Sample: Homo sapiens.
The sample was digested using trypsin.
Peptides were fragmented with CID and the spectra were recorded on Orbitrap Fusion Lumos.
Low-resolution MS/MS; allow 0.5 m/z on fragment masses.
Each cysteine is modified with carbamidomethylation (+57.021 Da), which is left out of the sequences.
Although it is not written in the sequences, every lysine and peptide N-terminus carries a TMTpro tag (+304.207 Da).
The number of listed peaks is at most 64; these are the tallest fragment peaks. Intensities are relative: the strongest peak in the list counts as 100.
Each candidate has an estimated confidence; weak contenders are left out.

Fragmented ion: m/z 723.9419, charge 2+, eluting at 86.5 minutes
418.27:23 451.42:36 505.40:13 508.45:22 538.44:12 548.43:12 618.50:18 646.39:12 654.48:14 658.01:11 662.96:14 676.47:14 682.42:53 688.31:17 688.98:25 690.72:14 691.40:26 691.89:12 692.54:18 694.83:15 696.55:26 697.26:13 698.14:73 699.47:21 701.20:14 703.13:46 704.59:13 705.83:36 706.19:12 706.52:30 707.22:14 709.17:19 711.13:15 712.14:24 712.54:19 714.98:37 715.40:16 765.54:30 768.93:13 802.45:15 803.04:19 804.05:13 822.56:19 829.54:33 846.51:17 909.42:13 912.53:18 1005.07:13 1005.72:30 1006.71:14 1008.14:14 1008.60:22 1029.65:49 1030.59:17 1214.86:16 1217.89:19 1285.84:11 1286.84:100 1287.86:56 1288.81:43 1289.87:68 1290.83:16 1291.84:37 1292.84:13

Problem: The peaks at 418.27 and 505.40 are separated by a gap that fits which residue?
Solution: The gap comes to 87.13. The residue that fits is serine (S), residue mass 87.03.

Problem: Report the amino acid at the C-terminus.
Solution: The residue is lysine (K).

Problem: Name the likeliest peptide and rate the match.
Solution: LSLFGSSK (confident)

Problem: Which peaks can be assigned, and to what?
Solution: 418.27 -> b1+, 451.42 -> y1+, 505.40 -> b2+, 538.44 -> y2+, 618.50 -> b3+, 682.42 -> y4+, 714.98 -> precursor-H2O++, 765.54 -> b4+, 822.56 -> b5+, 829.54 -> y5+, 1029.65 -> y7+, 1030.59 -> y7+ 13C

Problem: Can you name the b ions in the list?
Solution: b1, b2, b3, b4 and b5.

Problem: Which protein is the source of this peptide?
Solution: Terminal uridylyltransferase 7 (TUT7, Q5VYS8), residues 1042 to 1049.